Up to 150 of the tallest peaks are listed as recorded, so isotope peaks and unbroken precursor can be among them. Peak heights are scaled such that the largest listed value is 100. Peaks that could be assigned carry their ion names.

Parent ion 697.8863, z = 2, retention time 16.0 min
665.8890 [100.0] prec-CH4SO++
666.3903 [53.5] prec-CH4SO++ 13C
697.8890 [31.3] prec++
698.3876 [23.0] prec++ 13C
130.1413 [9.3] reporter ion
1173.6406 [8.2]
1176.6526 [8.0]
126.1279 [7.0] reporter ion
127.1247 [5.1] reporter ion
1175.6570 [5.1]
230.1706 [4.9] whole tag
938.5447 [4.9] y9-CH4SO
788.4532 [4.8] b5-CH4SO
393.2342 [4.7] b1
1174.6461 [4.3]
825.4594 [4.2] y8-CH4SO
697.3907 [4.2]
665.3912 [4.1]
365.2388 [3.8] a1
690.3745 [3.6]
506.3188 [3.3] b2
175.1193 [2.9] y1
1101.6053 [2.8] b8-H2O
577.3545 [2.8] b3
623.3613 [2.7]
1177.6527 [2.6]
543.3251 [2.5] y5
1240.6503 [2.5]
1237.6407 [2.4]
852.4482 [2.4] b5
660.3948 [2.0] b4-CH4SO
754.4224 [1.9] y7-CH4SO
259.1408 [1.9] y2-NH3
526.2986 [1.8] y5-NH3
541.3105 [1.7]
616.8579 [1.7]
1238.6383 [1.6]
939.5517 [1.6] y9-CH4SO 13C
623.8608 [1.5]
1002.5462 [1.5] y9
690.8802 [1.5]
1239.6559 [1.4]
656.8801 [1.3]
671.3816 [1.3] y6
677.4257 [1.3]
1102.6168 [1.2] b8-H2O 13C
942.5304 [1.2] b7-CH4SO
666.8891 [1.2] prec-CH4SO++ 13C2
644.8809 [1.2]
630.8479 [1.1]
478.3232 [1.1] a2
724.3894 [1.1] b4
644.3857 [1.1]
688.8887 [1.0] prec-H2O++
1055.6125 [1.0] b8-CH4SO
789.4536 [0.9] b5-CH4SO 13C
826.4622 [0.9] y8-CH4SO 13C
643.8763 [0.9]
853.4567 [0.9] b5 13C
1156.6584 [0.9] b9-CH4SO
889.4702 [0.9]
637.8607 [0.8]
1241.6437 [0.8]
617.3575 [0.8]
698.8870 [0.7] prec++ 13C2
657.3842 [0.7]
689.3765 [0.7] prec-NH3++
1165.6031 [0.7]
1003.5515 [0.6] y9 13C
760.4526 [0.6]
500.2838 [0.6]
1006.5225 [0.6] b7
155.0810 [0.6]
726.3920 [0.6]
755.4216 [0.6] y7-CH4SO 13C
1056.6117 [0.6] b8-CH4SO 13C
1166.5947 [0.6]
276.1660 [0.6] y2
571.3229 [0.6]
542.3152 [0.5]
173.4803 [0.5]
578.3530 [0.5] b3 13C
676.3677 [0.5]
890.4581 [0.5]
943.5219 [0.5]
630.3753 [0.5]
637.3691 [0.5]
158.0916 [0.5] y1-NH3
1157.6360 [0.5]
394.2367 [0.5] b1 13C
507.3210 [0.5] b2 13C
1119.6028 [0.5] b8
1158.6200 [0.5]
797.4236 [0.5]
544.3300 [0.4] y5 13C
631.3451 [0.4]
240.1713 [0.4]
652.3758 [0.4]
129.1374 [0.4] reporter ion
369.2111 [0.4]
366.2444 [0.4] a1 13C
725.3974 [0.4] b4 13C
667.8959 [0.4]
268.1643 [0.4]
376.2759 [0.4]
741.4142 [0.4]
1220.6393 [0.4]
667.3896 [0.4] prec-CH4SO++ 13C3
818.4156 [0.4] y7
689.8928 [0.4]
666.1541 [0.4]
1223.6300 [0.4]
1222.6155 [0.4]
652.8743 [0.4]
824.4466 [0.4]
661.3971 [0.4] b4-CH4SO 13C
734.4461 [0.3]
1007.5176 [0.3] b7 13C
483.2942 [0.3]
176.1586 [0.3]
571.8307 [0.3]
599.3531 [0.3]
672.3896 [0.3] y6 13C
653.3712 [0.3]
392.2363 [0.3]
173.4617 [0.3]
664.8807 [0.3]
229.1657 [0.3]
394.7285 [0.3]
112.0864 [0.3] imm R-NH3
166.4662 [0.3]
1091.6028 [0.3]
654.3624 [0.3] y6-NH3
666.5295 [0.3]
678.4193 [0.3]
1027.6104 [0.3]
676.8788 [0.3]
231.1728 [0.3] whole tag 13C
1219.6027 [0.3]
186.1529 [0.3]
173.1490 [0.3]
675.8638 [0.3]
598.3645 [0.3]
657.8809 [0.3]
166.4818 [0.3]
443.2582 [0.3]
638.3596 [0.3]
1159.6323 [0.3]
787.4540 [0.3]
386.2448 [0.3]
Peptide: (+229.16)-YLAM(+15.99)QPGITR
Chance of being right: 0.99
Precursor mass error: -0.7 ppm | Matched intensity: 77% | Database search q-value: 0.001 | From protein: Ferroxidase-like protein (FOX1, Q8LL91) | Precursor neutral mass: 1393.758 Da

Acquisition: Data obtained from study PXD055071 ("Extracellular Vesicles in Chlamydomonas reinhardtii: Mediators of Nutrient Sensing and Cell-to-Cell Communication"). Sample: Chlamydomonas reinhardtii. Recorded for this sample: material: extracellular vesicles from culture medium. Digestion was done with trypsin. Instrument: Orbitrap Fusion, HCD.